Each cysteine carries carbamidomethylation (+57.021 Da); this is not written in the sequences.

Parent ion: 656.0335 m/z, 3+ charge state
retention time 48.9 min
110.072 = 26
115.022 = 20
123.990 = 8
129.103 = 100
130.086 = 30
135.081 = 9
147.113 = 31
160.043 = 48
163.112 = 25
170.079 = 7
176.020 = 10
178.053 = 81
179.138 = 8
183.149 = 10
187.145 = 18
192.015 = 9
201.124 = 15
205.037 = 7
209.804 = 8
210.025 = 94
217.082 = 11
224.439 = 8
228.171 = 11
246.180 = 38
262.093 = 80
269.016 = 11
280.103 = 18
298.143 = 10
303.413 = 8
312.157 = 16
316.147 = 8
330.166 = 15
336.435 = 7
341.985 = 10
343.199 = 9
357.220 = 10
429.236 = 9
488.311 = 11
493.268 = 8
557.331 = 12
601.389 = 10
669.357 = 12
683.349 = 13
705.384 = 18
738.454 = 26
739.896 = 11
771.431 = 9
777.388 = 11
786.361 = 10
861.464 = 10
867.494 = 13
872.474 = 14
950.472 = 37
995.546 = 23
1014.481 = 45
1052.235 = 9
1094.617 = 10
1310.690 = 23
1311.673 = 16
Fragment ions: imm(H) (110.07); y1-H2O (129.10); y1-NH3 (130.09); y1 (147.11); b2 (228.17); y2 (246.18); internal-DTI-H2O (312.16); internal-DTI (330.17); b3 (343.20); y3-H2O (357.22); internal-VDTI (429.24); y4 (488.31); b5 (557.33); y5 (601.39); b12²⁺ (683.35); y12²⁺ (705.38); y6 (738.45); b13²⁺ (739.90); b7 (771.43); y15-NH3²⁺ (861.46); y7 (867.49); b8 (872.47); y8 (995.55); y9 (1094.62); y11 (1310.69)
Hits: {"KVDTIVDTVQEHLIEVK": "firm, 99%"}
Mods: none
Molecular formula: C87H148N22O29
Error: +0.2 ppm
Backbone bonds with an ion: 13 of 16
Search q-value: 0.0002
Observed mass: 1965.079 Da

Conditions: Digestion of the proteins employed trypsin. These are HCD spectra acquired on Q Exactive.